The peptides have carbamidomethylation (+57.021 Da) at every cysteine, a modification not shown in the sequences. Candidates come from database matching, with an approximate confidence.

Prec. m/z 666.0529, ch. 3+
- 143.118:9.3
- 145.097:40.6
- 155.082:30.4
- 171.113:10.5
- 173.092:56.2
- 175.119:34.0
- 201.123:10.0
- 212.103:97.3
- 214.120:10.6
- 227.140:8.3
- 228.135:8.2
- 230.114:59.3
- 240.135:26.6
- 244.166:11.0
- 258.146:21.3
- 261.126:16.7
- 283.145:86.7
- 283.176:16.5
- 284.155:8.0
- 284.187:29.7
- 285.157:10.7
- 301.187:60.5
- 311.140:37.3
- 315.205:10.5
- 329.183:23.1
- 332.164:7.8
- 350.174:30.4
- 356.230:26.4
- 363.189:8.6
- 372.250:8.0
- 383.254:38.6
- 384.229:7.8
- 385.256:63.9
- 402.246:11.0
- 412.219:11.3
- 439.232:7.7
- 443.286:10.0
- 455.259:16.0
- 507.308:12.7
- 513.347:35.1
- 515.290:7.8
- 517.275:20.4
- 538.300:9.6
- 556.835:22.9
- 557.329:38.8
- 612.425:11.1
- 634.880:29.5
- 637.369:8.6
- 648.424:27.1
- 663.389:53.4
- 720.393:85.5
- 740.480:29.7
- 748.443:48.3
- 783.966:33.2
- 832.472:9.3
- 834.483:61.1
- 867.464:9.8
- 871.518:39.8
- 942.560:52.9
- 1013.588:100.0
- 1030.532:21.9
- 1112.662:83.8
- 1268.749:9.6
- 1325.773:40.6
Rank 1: ATGVTAGLGGVVAAMQVKPLR 99%
Precursor mass error: +3.5 ppm | Intensity explained: 67% | Protein match: Saccharopine dehydrogenase NADP binding domain-containing protein (MXAN_4435, Q1D417) | Location: 289-309 | Organism: Myxococcus xanthus | Neutral mass: 1995.137 Da
Fragment annotation: y9 = 1013.59 | b3-H2O = 212.10 | y10 = 1112.66 | y3 = 385.26 | y17(2+) = 834.48 | a4 = 301.19 | b3 = 230.11 | b2 = 173.09 | y13(2+) = 663.39 | y8 = 942.56 | y15(2+) = 748.44 | y13 = 1325.77 | a2 = 145.10 | y7 = 871.52 | y4 = 513.35 | y1 = 175.12 | y16(2+) = 783.97 | b2-H2O = 155.08 | y6 = 740.48 | y12(2+) = 634.88 | TGV-H2O internal = 240.14 | QVK internal = 356.23 | b4 = 329.18 | y10(2+) = 556.84 | TGV internal = 258.15 | b5-H2O = 412.22 | y5 = 612.43 | GLGG internal = 285.16 | GGV internal = 214.12 | GL internal = 171.11 | VT internal = 201.12 | y12 = 1268.75 | GL-CO internal = 143.12 | QV internal = 228.14

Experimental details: Source organism: Myxococcus xanthus DK 1622. Sample details: strain: DK1622 derivative. Cleaved with trypsin. MS/MS acquired on Q Exactive.